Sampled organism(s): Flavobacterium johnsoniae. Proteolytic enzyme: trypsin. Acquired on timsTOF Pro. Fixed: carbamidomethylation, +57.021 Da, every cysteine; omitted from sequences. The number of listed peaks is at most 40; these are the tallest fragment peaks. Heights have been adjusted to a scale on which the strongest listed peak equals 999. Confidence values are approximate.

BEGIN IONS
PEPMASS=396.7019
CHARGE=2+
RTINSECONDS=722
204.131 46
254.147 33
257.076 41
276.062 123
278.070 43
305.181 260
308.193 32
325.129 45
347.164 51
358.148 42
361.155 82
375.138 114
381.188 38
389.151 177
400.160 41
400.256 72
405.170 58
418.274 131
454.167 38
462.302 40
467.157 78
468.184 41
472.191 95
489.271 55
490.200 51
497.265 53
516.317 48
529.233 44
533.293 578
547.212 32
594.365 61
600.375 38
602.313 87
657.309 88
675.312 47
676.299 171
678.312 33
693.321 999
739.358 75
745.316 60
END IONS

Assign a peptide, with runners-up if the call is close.
VCDLTGK
Conf.: 0.99

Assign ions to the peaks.
204.131 (y_2); 276.062 (int. CD); 305.181 (y_3); 347.164 (y_6++); 375.138 (b_3); 389.151 (int. CDL); 400.256 (y_4-H2O); 418.274 (y_4); 533.293 (y_5); 675.312 (y_6-H2O); 676.299 (y_6-NH3); 693.321 (y_6)